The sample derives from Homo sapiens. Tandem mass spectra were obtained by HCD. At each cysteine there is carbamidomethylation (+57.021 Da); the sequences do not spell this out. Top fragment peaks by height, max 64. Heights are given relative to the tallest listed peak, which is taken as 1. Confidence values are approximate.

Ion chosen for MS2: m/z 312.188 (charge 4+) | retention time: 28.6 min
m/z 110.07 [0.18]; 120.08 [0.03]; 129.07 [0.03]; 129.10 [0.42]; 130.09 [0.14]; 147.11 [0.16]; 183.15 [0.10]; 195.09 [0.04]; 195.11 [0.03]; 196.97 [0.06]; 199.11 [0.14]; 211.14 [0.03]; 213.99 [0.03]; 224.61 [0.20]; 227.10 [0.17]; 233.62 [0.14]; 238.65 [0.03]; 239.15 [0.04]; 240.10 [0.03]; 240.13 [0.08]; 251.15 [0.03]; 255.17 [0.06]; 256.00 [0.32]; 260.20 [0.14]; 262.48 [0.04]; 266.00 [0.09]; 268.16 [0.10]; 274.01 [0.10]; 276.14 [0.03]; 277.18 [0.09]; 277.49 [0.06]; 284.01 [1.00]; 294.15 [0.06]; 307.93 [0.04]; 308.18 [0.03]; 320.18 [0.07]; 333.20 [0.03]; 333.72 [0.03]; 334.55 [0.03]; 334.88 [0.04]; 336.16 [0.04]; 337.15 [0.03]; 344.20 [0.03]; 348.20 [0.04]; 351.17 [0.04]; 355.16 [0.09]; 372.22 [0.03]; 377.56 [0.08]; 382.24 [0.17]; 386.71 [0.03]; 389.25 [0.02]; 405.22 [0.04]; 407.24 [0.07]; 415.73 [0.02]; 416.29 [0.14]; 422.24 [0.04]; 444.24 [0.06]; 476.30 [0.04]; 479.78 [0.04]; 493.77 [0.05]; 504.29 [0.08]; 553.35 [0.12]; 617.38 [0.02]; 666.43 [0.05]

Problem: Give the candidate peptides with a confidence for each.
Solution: {"PEQKPLHGVLK": "99%"}

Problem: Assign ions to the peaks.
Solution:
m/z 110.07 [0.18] Imm-H; 120.08 [0.03] unassigned; 129.07 [0.03] unassigned; 129.10 [0.42] y1-H2O; 130.09 [0.14] y1-NH3; 147.11 [0.16] y1; 183.15 [0.10] unassigned; 195.09 [0.04] unassigned; 195.11 [0.03] unassigned; 196.97 [0.06] unassigned; 199.11 [0.14] a2; 211.14 [0.03] unassigned; 213.99 [0.03] unassigned; 224.61 [0.20] unassigned; 227.10 [0.17] b2; 233.62 [0.14] b4-NH3^2; 238.65 [0.03] unassigned; 239.15 [0.04] unassigned; 240.10 [0.03] unassigned; 240.13 [0.08] unassigned; 251.15 [0.03] unassigned; 255.17 [0.06] y7^3; 256.00 [0.32] unassigned; 260.20 [0.14] y2; 262.48 [0.04] unassigned; 266.00 [0.09] unassigned; 268.16 [0.10] unassigned; 274.01 [0.10] unassigned; 276.14 [0.03] unassigned; 277.18 [0.09] y5^2; 277.49 [0.06] b7^3; 284.01 [1.00] unassigned; 294.15 [0.06] internal-HGV; 307.93 [0.04] p-NH3^4; 308.18 [0.03] p-NH3^4+i; 320.18 [0.07] unassigned; 333.20 [0.03] unassigned; 333.72 [0.03] y6^2; 334.55 [0.03] unassigned; 334.88 [0.04] unassigned; 336.16 [0.04] unassigned; 337.15 [0.03] unassigned; 344.20 [0.03] unassigned; 348.20 [0.04] internal-PLH; 351.17 [0.04] unassigned; 355.16 [0.09] b3; 372.22 [0.03] unassigned; 377.56 [0.08] unassigned; 382.24 [0.17] y7^2; 386.71 [0.03] unassigned; 389.25 [0.02] unassigned; 405.22 [0.04] internal-PLHG; 407.24 [0.07] internal-LHGV; 415.73 [0.02] b7^2; 416.29 [0.14] y4; 422.24 [0.04] unassigned; 444.24 [0.06] b8^2; 476.30 [0.04] internal-KPLH; 479.78 [0.04] unassigned; 493.77 [0.05] b9^2; 504.29 [0.08] internal-PLHGV; 553.35 [0.12] y5; 617.38 [0.02] internal-PLHGVL; 666.43 [0.05] y6

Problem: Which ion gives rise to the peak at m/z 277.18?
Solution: It is y5^2 at m/z 277.18: the last 5 residues (HGVLK), charge 2+.

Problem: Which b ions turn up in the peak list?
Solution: b2, b3, b7, b8 and b9.